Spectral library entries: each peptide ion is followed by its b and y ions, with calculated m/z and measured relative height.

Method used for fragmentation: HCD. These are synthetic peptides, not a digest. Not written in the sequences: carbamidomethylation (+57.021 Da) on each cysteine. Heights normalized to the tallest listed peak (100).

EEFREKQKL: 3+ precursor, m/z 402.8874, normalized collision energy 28
132.102 <24.00%> (y(1))
258.679 <3.00%> (y(4)^2)
259.092 <4.00%> (b(2))
260.197 <10.00%> (y(2))
388.255 <6.00%> (y(3))
401.251 <20.00%> (y(6)^2)
474.233 <11.00%> (b(7)^2)
474.785 <56.98%> (y(7)^2)
516.350 <3.00%> (y(4))
538.280 <100.00%> (b(8)^2)
539.306 <26.00%> (y(8)^2)
645.393 <1.00%> (y(5))
819.400 <3.00%> (b(6))
947.458 <4.00%> (b(7))

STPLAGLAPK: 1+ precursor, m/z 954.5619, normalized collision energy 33
147.113 <18.99%> (y(1))
189.087 <4.00%> (b(2))
244.166 <100.00%> (y(2))
286.140 <8.00%> (b(3))
315.203 <87.01%> (y(3))
399.224 <24.00%> (b(4))
428.287 <20.00%> (y(4))
470.261 <16.00%> (b(5))
485.308 <56.98%> (y(5))
527.282 <37.99%> (b(6))
556.345 <35.01%> (y(6))
640.366 <37.01%> (b(7))
711.404 <52.00%> (b(8))
766.482 <79.00%> (y(8))
867.530 <5.00%> (y(9))

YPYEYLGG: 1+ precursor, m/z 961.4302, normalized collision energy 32
246.145 <5.00%> (y(3))
261.123 <60.99%> (b(2))
409.208 <2.00%> (y(4))
424.187 <21.00%> (b(3))
553.229 <100.00%> (b(4))
716.293 <20.00%> (b(5))
798.367 <5.00%> (y(7))
829.377 <7.00%> (b(6))
886.398 <2.00%> (b(7))

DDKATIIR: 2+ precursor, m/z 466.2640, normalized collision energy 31
175.119 <13.00%> (y(1))
231.061 <4.00%> (b(2))
288.203 <5.00%> (y(2))
351.237 <21.00%> (y(6)^2)
359.156 <2.00%> (b(3))
401.287 <9.00%> (y(3))
408.751 <18.01%> (y(7)^2)
430.193 <9.00%> (b(4))
502.335 <54.00%> (y(4))
531.241 <1.00%> (b(5))
573.372 <100.00%> (y(5))
644.325 <1.00%> (b(6))
701.467 <11.00%> (y(6))

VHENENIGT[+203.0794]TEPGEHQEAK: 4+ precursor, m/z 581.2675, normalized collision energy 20
147.113 <3.00%> (y(1))
218.150 <18.01%> (y(2))
237.135 <41.99%> (b(2))
362.156 <33.01%> (b(6)^2)
366.177 <9.00%> (b(3))
418.698 <31.01%> (b(7)^2)
447.209 <16.00%> (b(8)^2)
448.217 <97.02%> (y(8)^2)
512.738 <8.00%> (y(9)^2)
563.262 <48.00%> (y(10)^2)
609.263 <8.00%> (b(5))
695.978 <6.00%> (y(17)^3)
723.306 <70.02%> (b(6))
743.836 <25.00%> (y(12)^2)
798.374 <7.00%> (y(7))
836.390 <24.00%> (b(7))
893.411 <6.00%> (b(8))
895.427 <100.00%> (y(8))

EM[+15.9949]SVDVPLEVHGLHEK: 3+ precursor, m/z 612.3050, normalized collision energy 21
276.155 <1.00%> (y(2))
277.085 <10.00%> (b(2))
360.693 <1.00%> (y(6)^2)
364.117 <2.00%> (b(3))
410.227 <2.00%> (y(7)^2)
463.186 <1.00%> (b(4))
474.749 <1.00%> (y(8)^2)
579.817 <100.00%> (y(10)^2)
583.320 <2.00%> (y(5))
629.351 <25.00%> (y(11)^2)
686.865 <91.99%> (y(12)^2)
720.379 <2.00%> (y(6))
736.399 <11.00%> (y(13)^2)
779.915 <35.01%> (y(14)^2)
1158.627 <1.00%> (y(10))

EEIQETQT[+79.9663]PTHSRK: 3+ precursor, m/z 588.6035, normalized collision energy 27
147.113 <34.01%> (y(1))
259.092 <66.99%> (b(2))
363.206 <20.00%> (y(6)^2)
372.177 <15.00%> (b(3))
500.235 <16.00%> (b(4))
517.743 <15.00%> (y(8)^2)
568.266 <93.02%> (y(9)^2)
632.788 <100.00%> (y(10)^2)
696.817 <72.02%> (y(11)^2)
725.405 <39.99%> (y(6))
753.359 <91.99%> (y(12)^2)
809.349 <13.00%> (b(13)^2)
858.384 <15.00%> (b(7))